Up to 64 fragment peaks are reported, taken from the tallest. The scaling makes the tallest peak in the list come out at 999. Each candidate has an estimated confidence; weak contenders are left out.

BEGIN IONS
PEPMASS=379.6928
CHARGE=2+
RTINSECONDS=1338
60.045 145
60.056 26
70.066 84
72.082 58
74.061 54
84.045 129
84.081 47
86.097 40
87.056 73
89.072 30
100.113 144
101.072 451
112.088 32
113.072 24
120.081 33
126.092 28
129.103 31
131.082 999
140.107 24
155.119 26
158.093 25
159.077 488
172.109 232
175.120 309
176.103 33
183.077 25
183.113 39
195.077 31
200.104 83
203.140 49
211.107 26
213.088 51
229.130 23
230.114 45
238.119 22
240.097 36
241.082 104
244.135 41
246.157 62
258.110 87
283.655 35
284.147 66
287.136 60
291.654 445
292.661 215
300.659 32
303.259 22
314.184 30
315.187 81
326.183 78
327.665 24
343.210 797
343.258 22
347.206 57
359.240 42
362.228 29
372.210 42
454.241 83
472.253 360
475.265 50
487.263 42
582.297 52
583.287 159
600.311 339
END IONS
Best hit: SAQEPAR
Probability: 99%
Other possibilities: none
Mods: none; Elemental formula: C30H51N11O12; Explained intensity: 76%; Bonds covered: 5 of 6; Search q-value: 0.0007; From protein: DnaJ homolog subfamily B member 1 (DNAJB1, P25685); Protein's organism: Homo sapiens; Stretches of unproven order: S1-A2
Assignments: 131.08 = a2, 343.21 = y3, 159.08 = b2, 101.07 = immonium Q, 291.65 = y5-H2O++, 472.25 = y4, 600.31 = y5, 175.12 = y1, 172.11 = int. AQ-CO, 583.29 = y5-NH3, 60.05 = a1, 84.05 = immonium E-H2O, 258.11 = int. QE, 70.07 = immonium P, 454.24 = y4-H2O, 200.10 = int. AQ, 326.18 = y3-NH3, 246.16 = y2, 287.14 = b3, 582.30 = y5-H2O, 230.11 = int. QE-CO, 240.10 = int. QE-H2O, 112.09 = immonium R-NH3, 300.66 = y5++, 158.09 = y1-NH3, 327.67 = y6-NH3++, 229.13 = y2-NH3

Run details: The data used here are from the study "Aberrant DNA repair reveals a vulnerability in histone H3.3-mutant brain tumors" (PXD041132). The sample analysed here came from Homo sapiens. Sample conditions: strain: U2OS; material: cells (histone gel bands from total extract). Protease used: trypsin. Setup: Q Exactive HF, HCD.